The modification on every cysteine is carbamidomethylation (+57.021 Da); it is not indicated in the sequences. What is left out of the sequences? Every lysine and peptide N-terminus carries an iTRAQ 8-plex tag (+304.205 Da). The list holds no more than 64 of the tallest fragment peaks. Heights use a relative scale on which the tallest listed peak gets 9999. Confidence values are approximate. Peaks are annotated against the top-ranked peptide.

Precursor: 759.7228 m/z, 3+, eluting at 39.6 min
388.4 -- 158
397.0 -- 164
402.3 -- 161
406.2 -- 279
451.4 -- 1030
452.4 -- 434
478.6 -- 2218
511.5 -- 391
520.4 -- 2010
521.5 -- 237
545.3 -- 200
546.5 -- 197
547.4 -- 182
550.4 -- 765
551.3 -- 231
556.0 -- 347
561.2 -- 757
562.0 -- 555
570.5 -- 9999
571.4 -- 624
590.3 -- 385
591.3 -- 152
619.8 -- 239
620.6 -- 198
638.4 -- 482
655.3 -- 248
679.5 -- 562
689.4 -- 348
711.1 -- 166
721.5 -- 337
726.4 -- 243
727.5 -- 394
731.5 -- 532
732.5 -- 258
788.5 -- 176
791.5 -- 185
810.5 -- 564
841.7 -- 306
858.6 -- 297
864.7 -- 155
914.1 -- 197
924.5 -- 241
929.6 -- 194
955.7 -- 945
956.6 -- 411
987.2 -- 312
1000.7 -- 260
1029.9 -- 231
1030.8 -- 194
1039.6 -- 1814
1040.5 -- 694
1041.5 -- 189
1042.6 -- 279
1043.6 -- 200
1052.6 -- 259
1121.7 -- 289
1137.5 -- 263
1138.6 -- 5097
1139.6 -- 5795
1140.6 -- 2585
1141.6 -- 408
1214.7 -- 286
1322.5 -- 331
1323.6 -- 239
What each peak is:
y1	451.4
y2	550.4
y3	679.5
y5	955.7
y5²⁺	478.6
y6	1042.6
y7	1139.6
y7²⁺	570.5
b3	638.4
b5	810.5
b6	924.5
b7	1039.6
b7²⁺	520.4
b8	1138.6
b4-H2O	721.5
y2 13C	551.3
y5 13C	956.6
b7 13C	1040.5
y6 13C	1043.6
y7 13C	1140.6
First choice: M(+15.99)DATANDVPSP(+15.99)YEVK [65%]
Precursor neutral mass: 2276.147 Da

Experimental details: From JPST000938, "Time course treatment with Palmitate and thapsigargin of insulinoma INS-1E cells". The sample was obtained from Rattus rattus. The sample: material: INS-1E insulinoma cells; strain: INS-1E. Proteins were subjected to digestion with trypsin. Recorded with CID fragmentation (instrument: LTQ Orbitrap Velos). The fragment scans are low resolution (about ±0.5 m/z).